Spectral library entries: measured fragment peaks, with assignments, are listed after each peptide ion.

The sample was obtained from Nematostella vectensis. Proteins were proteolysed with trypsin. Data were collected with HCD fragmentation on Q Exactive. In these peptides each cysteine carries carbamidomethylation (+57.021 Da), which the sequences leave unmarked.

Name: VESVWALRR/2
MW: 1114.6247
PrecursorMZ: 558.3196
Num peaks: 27
82.95 5
97.94 6
112.09 23 R-NH3 immonium
159.11 7 int. SV-CO
175.12 80 y1
187.11 6 int. SV
187.72 5
193.92 5
201.12 52 a2
201.14 5
219.84 5
229.12 58 b2
298.14 22 b3-H2O
316.15 28 b3
325.24 6
351.21 8 y5++
415.22 6 b4
444.26 100 y7++
498.32 20 y4-NH3
508.79 9 y8++
515.34 6 y4
549.32 22 precursor-H2O++
684.39 28 y5-NH3
701.42 8 y5
870.49 24 y7-NH3
887.51 11 y7
941.52 11 b8
Confidence: very strong

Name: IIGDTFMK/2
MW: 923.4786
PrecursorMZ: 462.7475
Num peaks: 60
69.07 2
70.07 19
72.08 4
73.23 4
73.24 3
74.06 4 T immonium
84.04 4
84.08 4 K-NH3 immonium
86.10 100 L/I immonium
87.06 3
102.06 3
104.05 2 M immonium
110.07 5
120.08 10 F immonium
129.10 14 y1-H2O
130.07 2
130.09 2 y1-NH3
136.08 10
147.11 4 y1
157.10 10
157.13 2
159.09 4
173.13 2
175.12 6
181.06 3
185.13 2
199.07 3 int. DT-H2O
199.11 4
199.18 36 a2
215.14 2
217.08 2 int. DT
221.13 9 int. TF-CO
227.07 2
227.10 3
227.18 5 b2
228.13 4
231.11 1 int. TF-H2O
249.12 2 int. TF
256.09 2 int. GDT-H2O
263.14 2
273.15 2
274.10 2 int. GDT
278.15 5 y2
303.21 2
335.15 3
365.73 3
381.55 9
381.88 2
403.16 3
421.17 2 int. GDTF
450.26 2
458.77 3
514.29 2
526.27 6 y4
535.23 4
545.29 1
698.31 20 y6
730.46 2
769.34 3
811.40 4 y7
Confidence: very strong